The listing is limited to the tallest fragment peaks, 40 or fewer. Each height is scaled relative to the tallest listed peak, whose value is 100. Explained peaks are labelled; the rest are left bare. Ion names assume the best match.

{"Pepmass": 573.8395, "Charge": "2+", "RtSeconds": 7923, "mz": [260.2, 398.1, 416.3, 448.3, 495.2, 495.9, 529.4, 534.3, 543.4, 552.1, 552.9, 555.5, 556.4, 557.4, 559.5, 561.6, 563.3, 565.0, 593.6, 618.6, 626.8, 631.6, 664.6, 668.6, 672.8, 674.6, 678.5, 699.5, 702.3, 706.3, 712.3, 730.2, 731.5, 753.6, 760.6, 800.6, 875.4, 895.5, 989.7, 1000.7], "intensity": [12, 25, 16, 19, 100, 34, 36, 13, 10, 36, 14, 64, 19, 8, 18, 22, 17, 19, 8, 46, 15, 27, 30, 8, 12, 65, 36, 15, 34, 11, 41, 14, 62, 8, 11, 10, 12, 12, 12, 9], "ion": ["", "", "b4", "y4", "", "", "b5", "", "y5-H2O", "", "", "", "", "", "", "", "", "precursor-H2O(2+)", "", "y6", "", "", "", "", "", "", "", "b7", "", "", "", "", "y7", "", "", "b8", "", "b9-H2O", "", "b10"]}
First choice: [+43.0058]-VSSVLGLTISK
Probability correct: 85%
Close rivals: none
Modifications: carbamylation on the N-terminus
Calculated mass: 1145.6656 Da
Intensity explained: 26%
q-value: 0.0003
From protein: Phenylalanine--tRNA ligase beta subunit (pheT, P17922)
Taxon: Bacillus subtilis
Precursor neutral mass: 1145.664 Da
Residues whose order the peaks leave open: V1-V4, G6-L7, I9-S10

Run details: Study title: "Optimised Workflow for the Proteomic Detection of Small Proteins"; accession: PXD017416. The biological material was derived from Bacillus subtilis subsp. subtilis str. 168. Experimental condition: strain: 168 trp+; material: cells; extract: Lys-C digest; method: LTQ Orbitrap Elite, CID. Dissociation method: CID. Fragments were measured at unit resolution, so match them within 0.5 m/z.